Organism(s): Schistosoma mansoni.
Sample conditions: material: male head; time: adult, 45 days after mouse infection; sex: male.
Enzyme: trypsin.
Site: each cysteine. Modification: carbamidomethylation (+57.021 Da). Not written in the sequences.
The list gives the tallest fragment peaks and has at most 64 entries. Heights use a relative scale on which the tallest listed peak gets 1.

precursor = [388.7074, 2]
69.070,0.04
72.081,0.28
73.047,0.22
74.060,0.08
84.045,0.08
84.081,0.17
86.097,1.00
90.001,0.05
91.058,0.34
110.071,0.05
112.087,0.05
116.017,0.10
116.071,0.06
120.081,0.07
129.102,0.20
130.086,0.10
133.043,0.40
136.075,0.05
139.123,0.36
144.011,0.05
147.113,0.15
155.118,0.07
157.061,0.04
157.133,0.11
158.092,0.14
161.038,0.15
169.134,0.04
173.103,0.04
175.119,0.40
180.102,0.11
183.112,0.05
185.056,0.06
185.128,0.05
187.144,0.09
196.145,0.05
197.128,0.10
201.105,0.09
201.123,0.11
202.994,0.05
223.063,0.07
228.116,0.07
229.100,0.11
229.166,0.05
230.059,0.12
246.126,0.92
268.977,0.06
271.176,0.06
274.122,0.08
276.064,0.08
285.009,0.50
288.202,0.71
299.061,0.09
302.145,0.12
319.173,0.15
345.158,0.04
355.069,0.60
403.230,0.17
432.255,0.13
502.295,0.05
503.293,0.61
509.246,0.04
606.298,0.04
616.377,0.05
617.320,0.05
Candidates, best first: {"CIAIGSR": "very strong, 99%"}
Modified residues: only the fixed ones | Calculated mass: 775.4011 Da | Protein match: Proteasome subunit alpha type (A0A5K4F0M9) | Protein positions: 158-164 | Residues whose order the peaks leave open: G5-S6
Interpreted peaks:
69.070,0.04 unknown
72.081,0.28 unknown
73.047,0.22 unknown
74.060,0.08 unknown
84.045,0.08 unknown
84.081,0.17 unknown
86.097,1.00 immonium L/I
90.001,0.05 unknown
91.058,0.34 unknown
110.071,0.05 unknown
112.087,0.05 immonium R-NH3
116.017,0.10 unknown
116.071,0.06 unknown
120.081,0.07 unknown
129.102,0.20 unknown
130.086,0.10 unknown
133.043,0.40 a1
136.075,0.05 unknown
139.123,0.36 unknown
144.011,0.05 unknown
147.113,0.15 unknown
155.118,0.07 unknown
157.061,0.04 unknown
157.133,0.11 unknown
158.092,0.14 y1-NH3
161.038,0.15 unknown
169.134,0.04 unknown
173.103,0.04 unknown
175.119,0.40 y1
180.102,0.11 unknown
183.112,0.05 unknown
185.056,0.06 unknown
185.128,0.05 unknown
187.144,0.09 unknown
196.145,0.05 unknown
197.128,0.10 unknown
201.105,0.09 unknown
201.123,0.11 unknown
202.994,0.05 unknown
223.063,0.07 unknown
228.116,0.07 unknown
229.100,0.11 unknown
229.166,0.05 unknown
230.059,0.12 unknown
246.126,0.92 a2
268.977,0.06 unknown
271.176,0.06 unknown
274.122,0.08 b2
276.064,0.08 unknown
285.009,0.50 unknown
288.202,0.71 unknown
299.061,0.09 unknown
302.145,0.12 y3-NH3
319.173,0.15 y3
345.158,0.04 b3
355.069,0.60 unknown
403.230,0.17 unknown
432.255,0.13 y4
502.295,0.05 unknown
503.293,0.61 y5
509.246,0.04 unknown
606.298,0.04 unknown
616.377,0.05 y6
617.320,0.05 unknown